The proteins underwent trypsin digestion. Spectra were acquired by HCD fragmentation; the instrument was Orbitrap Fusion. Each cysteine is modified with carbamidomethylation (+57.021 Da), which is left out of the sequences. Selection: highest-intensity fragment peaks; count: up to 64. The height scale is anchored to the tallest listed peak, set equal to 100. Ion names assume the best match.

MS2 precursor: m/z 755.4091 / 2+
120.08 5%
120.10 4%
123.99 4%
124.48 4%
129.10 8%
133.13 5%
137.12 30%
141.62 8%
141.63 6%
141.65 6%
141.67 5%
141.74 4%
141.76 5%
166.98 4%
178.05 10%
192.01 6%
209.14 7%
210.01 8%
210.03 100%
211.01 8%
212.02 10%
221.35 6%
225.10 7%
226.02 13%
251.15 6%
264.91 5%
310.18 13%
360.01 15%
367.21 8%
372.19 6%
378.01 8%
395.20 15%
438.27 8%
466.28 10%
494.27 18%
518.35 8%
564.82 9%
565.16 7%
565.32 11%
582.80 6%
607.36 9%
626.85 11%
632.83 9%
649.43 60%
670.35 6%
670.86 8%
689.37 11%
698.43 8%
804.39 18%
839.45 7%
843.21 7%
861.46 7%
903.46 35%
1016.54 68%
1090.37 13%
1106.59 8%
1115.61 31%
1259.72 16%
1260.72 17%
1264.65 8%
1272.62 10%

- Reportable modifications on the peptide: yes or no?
  Yes. Mods: a heavy SILAC label on R13.

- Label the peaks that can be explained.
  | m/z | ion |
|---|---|
| 310.18 | y2 |
| 689.37 | y5 |
| 804.39 | y6 |
| 903.46 | y7 |
| 1016.54 | y8 |
| 1115.61 | y9 |
| 626.85 | y10^2+ |
| 670.35 | y11^2+ |
| 395.20 | b4 |
| 494.27 | b5 |
| 607.36 | b6 |
| 466.28 | a5 |

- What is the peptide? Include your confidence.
  #1 GISHVIVDEIHER[+6.0201] | 0.99

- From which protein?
  ATP-dependent RNA helicase A (DHX9, Q08211), residues 504 to 516.

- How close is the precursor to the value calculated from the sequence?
  m/z calculated: 755.4094. Resulting error: -0.4 ppm.

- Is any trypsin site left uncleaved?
  Zero missed sites.